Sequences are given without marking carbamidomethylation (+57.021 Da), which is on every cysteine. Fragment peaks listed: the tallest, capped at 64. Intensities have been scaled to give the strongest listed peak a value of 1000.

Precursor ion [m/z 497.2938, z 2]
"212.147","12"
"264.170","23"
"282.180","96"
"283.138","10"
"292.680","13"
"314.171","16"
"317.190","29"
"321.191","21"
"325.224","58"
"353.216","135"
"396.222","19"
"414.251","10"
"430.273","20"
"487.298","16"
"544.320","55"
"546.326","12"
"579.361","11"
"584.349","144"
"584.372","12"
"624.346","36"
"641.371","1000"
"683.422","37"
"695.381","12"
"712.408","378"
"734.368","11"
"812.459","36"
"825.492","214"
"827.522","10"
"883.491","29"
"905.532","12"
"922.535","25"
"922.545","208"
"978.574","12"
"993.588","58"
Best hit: APLAPNIAAR (prob. 0.80); APLAPNLAAR (prob. 0.20)
I/L variants: identical fragment masses.
Measured neutral mass: 992.573 Da
Matched peaks for the first candidate: 264.170 (b(3)-18), 282.180 (b(3)), 283.138 (int(APN)), 317.190 (y(3)), 321.191 (y(6)^2+), 325.224 (a(4)), 353.216 (b(4)), 396.222 (int(LAPN)), 430.273 (y(4)), 544.320 (y(5)), 624.346 (y(6)-17), 641.371 (y(6)), 695.381 (y(7)-17), 712.408 (y(7)), 825.492 (y(8)), 922.545 (y(9))

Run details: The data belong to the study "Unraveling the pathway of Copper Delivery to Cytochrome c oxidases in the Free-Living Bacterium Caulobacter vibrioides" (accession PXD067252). Organism: Caulobacter vibrioides NA1000. Conditions of this sample: strain: NA1000; material: whole cells. Peptides were generated by digestion with trypsin. Mass spectrometer used: timsTOF Pro.